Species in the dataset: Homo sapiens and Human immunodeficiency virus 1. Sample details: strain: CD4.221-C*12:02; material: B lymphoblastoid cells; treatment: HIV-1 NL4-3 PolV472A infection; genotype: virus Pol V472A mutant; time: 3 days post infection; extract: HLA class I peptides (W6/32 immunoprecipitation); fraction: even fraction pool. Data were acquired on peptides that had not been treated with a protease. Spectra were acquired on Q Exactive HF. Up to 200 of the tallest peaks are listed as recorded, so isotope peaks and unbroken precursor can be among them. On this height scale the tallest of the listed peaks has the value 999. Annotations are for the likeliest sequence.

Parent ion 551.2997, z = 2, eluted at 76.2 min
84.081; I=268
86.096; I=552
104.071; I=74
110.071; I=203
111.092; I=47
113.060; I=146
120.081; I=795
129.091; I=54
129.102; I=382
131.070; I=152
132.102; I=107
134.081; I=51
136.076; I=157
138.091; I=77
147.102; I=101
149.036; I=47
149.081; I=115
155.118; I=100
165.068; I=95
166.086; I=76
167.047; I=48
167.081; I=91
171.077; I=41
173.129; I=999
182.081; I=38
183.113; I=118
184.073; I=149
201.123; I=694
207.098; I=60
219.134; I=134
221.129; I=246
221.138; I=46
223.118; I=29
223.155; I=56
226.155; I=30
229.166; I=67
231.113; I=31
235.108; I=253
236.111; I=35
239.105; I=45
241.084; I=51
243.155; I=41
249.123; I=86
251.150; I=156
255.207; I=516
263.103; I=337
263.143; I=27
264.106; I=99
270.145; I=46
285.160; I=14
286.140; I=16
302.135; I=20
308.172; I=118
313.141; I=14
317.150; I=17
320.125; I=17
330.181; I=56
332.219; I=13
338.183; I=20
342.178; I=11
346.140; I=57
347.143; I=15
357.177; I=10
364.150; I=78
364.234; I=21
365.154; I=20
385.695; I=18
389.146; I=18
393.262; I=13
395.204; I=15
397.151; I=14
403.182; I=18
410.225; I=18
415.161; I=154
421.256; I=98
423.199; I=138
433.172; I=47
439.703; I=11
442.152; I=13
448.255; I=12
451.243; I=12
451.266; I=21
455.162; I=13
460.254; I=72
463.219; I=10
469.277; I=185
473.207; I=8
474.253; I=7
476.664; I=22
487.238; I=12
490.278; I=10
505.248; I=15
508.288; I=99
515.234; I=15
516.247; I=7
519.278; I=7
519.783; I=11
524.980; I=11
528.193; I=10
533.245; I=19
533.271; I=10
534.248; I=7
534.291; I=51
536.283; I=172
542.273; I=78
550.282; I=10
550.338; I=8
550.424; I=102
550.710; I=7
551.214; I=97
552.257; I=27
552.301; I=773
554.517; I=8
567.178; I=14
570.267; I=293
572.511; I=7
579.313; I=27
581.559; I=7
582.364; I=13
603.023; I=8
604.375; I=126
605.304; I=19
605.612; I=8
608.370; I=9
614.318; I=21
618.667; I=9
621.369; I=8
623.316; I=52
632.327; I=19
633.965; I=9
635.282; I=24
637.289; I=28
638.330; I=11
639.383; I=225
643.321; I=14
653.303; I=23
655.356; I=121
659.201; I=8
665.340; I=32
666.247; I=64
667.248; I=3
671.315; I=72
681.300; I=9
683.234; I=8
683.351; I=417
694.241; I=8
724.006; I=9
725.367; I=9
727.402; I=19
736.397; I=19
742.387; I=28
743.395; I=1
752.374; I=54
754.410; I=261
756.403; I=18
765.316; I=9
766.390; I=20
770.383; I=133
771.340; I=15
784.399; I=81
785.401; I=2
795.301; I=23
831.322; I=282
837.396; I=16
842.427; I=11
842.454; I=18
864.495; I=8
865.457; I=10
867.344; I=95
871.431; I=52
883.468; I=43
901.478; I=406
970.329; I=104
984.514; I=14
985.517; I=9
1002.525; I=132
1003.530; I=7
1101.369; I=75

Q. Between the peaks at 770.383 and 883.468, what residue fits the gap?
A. The step is 113.085; leucine or isoleucine (L/I) has residue mass 113.084 and matches it.

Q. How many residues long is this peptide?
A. Its length is 10 residues.

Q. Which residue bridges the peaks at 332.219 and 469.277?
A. Peak-to-peak difference 137.058; matches histidine (H), residue mass 137.059.

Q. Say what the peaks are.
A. 132.102 -> y1 +L, 219.134 -> y2 +S, 332.219 -> y3 +I, 469.277 -> y4 +H, 582.364 -> y5 +L, 639.383 -> y6 +G, 754.410 -> y7 +D, 901.478 -> y8 +F, 451.243 -> y8(2+), 1002.525 -> y9 +T, 201.123 -> b2 +VT, 463.219 -> b4 +FD, 770.383 -> b7 +GLH, 385.695 -> b7(2+), 883.468 -> b8 +I, 451.266 -> y4-H2O, 621.369 -> y6-H2O, 736.397 -> y7-H2O, 984.514 -> y9-H2O, 183.113 -> b2-H2O, 330.181 -> b3-H2O, 752.374 -> b7-H2O, 865.457 -> b8-H2O, 173.129 -> a2, 742.387 -> a7, 286.140 -> DGL internal, 308.172 -> GLH internal, 320.125 -> FDG internal, 338.183 -> HIS internal, 346.140 -> TFD-H2O internal, 364.150 -> TFD internal, 364.234 -> LHI internal, 421.256 -> GLHI internal, 423.199 -> DGLH internal, 86.096 -> immonium L/I, 110.071 -> immonium H, 120.081 -> immonium F, 347.143 -> TFD-H2O internal 13C, 365.154 -> TFD internal 13C, 743.395 -> a7 13C, 985.517 -> y9-H2O 13C, 1003.530 -> y9 13C

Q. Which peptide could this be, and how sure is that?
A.
  VTFDGLHISL: firm

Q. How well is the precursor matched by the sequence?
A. The expected m/z is 551.3006, making the error -1.6 ppm.

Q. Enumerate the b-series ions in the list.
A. b2, b4, b7 and b8.

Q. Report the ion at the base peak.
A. m/z 173.129: a2, the first 2 residues (VT), charge 1+, minus CO.